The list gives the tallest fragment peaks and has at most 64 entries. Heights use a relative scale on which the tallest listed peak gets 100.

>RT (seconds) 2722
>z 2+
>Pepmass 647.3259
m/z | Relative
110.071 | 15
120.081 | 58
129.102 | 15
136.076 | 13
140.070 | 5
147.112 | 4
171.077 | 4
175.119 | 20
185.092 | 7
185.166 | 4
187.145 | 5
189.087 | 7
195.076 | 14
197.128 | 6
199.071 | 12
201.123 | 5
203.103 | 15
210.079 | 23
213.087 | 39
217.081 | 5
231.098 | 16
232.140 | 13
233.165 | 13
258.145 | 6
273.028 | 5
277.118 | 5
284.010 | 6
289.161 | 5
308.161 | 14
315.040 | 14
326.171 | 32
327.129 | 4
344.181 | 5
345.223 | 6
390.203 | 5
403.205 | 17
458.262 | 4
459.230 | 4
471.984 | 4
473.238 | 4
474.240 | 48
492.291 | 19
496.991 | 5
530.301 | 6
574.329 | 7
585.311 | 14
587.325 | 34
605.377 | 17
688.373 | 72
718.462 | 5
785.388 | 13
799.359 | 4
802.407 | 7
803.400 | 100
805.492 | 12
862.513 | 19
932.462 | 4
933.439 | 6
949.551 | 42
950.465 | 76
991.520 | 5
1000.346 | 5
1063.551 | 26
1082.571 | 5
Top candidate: ETLFN[Deamidated]TLANNR [confident, 99%]
Monoisotopic mass: 1292.6361 Da; Explained intensity: 61%; From protein: Nuclear pore complex protein Nup214 (NUP214, P35658); Residues: 855-865; Taxon: Homo sapiens; Observed mass: 1292.637 Da
Fragment matches: 120.081 imm. F; 175.119 y1; 189.087 int. N[Deamidated]T-CO; 199.071 int. N[Deamidated]T-H2O; 203.103 a2; 213.087 b2-H2O; 217.081 int. N[Deamidated]T; 231.098 b2; 289.161 y2; 326.171 b3-H2O; 344.181 b3; 403.205 y3; 473.238 b4-H2O; 474.240 y4; 587.325 y5; 688.373 y6; 785.388 y7-H2O; 803.400 y7; 932.462 y8-H2O; 933.439 y8-NH3; 950.465 y8; 1063.551 y9

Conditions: The sample analysed here came from Homo sapiens. Proteins were digested with trypsin. Fragmented using HCD.